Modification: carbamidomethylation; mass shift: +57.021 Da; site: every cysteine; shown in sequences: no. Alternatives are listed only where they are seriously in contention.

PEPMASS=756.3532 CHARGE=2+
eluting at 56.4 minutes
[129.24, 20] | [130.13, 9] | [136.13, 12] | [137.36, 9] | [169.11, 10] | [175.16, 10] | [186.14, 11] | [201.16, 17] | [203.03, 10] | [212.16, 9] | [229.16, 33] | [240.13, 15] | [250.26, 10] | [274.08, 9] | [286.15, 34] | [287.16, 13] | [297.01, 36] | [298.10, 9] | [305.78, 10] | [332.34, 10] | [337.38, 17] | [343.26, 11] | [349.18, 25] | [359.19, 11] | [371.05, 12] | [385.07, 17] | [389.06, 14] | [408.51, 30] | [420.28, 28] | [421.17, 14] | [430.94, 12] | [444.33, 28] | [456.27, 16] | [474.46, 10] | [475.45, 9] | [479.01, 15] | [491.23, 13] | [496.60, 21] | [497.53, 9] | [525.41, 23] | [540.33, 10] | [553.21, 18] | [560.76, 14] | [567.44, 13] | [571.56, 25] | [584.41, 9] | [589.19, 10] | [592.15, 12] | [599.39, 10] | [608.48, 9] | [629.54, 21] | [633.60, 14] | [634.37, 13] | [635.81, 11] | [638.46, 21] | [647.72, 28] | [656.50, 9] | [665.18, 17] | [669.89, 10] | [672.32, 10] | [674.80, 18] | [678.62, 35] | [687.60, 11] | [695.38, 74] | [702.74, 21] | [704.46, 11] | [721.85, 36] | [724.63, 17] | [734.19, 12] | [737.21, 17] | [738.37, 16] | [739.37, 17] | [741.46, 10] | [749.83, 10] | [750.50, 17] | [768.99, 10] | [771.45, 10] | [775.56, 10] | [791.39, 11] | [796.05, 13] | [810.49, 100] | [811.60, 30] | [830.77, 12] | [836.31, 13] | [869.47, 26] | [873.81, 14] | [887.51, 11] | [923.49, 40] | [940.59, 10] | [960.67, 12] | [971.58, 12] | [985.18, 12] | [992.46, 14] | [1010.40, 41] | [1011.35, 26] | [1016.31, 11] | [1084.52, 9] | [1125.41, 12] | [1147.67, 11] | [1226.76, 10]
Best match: IDGTDSLDGFAASSR
Posterior probability: 0.99
Modified residues: none; Precursor mass error: +1.2 ppm; Bond coverage: 11 of 14; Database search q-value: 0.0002; Observed mass: 1510.692 Da; Residues whose order the peaks leave open: I1-D2, T4-D5
Ion assignments: y8 (810.49); y7 (695.38); y10 (1010.40); y9 (923.49); b3 (286.15); b2 (229.16); y8 iso1 (811.60); y4 (420.28); y10 iso1 (1011.35); y3 (349.18); y6 (638.46); a2 (201.16); y5 (491.23); a4 (359.19); y1 (175.16); b6 (589.19)

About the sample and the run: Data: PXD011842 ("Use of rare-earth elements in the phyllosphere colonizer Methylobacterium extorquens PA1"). The sample under study is from Methylorubrum extorquens PA1. Conditions of this sample: strain: PA1; material: bacterial cells. Digested with trypsin. Fragment spectra were generated by HCD and measured on Orbitrap Fusion. MS2 resolution: low (0.5 m/z tolerance).